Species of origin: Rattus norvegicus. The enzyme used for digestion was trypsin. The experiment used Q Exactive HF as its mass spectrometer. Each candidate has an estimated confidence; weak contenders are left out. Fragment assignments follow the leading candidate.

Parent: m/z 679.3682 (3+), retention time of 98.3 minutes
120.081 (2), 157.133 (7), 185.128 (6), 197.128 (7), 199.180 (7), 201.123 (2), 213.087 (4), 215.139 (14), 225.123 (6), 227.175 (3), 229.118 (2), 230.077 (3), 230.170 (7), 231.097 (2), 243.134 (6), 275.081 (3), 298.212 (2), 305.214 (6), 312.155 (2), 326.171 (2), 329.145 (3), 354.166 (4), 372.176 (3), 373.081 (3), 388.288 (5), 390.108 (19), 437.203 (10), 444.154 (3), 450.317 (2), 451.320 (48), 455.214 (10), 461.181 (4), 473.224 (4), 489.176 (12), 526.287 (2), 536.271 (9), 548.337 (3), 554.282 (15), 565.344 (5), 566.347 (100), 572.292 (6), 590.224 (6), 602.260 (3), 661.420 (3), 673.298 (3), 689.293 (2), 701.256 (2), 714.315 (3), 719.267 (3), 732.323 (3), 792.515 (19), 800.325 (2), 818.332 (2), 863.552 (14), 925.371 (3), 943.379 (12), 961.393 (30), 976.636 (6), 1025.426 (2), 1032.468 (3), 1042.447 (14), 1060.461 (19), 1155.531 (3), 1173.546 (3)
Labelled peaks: 157.13 -> internal-LA-CO, 185.13 -> internal-LA, 199.18 -> internal-LL-CO, 201.12 -> internal-TV, 213.09 -> internal-ET-H2O, 215.14 -> a2, 225.12 -> b2-H2O, 227.18 -> internal-LL, 229.12 -> internal-LD, 230.08 -> internal-ND, 231.10 -> internal-ET, 243.13 -> b2, 275.08 -> internal-C[Carbamidomethyl]N, 298.21 -> internal-LAL, 305.21 -> whole tag, 329.15 -> internal-NDV, 354.17 -> b3-H2O, 372.18 -> b3, 390.11 -> internal-C[Carbamidomethyl]ND, 451.32 -> y1, 455.21 -> b4-H2O, 473.22 -> b4, 489.18 -> internal-VC[Carbamidomethyl]ND, 548.34 -> y2-H2O, 554.28 -> b5-H2O, 566.35 -> y2, 572.29 -> b5, 661.42 -> y3-H2O, 714.32 -> b6-H2O, 732.32 -> b6, 792.52 -> y4, 863.55 -> y5, 943.38 -> b8-H2O, 961.39 -> b8, 976.64 -> y6, 1032.47 -> a9, 1042.45 -> b9-H2O, 1060.46 -> b9, 1155.53 -> b10-H2O, 1173.55 -> b10
Top hit: ELETVC[Carbamidomethyl]NDVLALLDK[TMTpro], probability 0.99
Formula: C82[13C]7H151N19[15N]2O30S | Explained intensity: 82% | Cleavages seen: 11 of 14 | Protein match: 14-3-3 protein eta (Ywhah, P68511) | Neutral mass: 2035.083 Da